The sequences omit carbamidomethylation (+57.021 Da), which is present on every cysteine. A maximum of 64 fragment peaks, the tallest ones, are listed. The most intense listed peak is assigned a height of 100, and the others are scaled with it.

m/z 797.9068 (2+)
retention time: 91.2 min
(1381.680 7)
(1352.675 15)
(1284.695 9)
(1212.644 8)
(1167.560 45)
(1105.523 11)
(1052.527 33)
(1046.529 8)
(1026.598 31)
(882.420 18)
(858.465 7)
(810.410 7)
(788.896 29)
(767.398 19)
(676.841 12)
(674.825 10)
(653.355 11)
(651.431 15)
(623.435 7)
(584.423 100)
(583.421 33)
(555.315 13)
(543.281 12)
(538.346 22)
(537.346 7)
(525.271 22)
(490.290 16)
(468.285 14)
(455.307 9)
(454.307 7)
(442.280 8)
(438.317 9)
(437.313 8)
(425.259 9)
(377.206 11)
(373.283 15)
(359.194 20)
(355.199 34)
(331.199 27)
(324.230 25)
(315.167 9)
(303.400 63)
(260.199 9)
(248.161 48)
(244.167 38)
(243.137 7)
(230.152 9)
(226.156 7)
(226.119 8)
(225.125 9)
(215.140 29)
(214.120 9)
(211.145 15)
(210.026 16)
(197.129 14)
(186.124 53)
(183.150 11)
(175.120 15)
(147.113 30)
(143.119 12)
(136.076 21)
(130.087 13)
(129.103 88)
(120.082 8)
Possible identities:
  ELGKDGLDNYLETK (very strong, 99%)
Calculated mass: 1593.7886 Da | Precursor neutral mass: 1593.799 Da | Order taken from the database: E1-L2, G3-K4, G6-L7
Fragment ions: 129.103 (y1-H2O); 248.161 (y2); 1167.560 (y10); 1052.527 (y9); 147.113 (y1); 215.140 (a2); 788.896 (p-H2O++); 525.271 (b5-H2O); 136.076 (imm(Y)); 359.194 (y3-H2O); 767.398 (y6); 882.420 (y7); 490.290 (y4); 1352.675 (y12); 130.087 (y1-NH3); 543.281 (b5); 676.841 (y12++); 1105.523 (b10); 377.206 (y3); 653.355 (y5); 230.152 (y2-H2O); 225.125 (b2-H2O); 810.410 (b8-H2O); 243.137 (b2)

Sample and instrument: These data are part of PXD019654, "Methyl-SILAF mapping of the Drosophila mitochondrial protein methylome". Taxonomy: Drosophila melanogaster. Cleaved with trypsin. Fragmentation method: HCD.